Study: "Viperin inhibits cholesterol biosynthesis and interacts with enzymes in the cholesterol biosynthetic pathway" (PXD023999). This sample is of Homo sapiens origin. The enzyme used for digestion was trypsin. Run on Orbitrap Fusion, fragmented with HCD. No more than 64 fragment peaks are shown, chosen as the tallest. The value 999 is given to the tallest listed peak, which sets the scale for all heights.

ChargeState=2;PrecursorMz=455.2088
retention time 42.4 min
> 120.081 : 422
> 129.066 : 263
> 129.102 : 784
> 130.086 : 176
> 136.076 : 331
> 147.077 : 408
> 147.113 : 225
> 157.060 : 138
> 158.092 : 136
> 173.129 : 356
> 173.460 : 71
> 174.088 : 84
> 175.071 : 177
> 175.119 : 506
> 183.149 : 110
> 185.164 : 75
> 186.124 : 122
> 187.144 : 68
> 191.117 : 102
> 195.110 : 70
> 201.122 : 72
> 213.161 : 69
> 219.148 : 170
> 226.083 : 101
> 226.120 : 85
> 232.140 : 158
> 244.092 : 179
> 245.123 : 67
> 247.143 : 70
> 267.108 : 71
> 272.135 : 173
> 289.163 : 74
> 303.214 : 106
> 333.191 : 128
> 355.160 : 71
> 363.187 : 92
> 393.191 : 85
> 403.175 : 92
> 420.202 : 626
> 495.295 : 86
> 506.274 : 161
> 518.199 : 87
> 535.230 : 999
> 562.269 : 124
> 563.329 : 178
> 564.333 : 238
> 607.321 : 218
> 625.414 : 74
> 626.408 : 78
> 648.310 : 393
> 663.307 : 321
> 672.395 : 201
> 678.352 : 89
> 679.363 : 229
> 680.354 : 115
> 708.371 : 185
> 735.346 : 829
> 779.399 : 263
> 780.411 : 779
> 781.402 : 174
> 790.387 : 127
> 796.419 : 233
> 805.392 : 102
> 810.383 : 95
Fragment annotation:
175.119,y1
289.163,y2
420.202,y3
535.230,y4
648.310,y5
735.346,y6
175.071,b2
158.092,y1-NH3
272.135,y2-NH3
403.175,y3-NH3
518.199,y4-NH3
157.060,b2-H2O
244.092,b3-H2O
147.077,a2
Hits:
  SSSLDMNR | 0.99
Modifications: none
Calculated monoisotopic mass: 908.4022 Da
Intensity explained: 36%
Bond coverage: 6 of 7
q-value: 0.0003
Protein match: RalBP1-associated Eps domain-containing protein 1 (REPS1, Q96D71)
Position in protein: 560-567
Protein's organism: Homo sapiens
Observed mass: 908.403 Da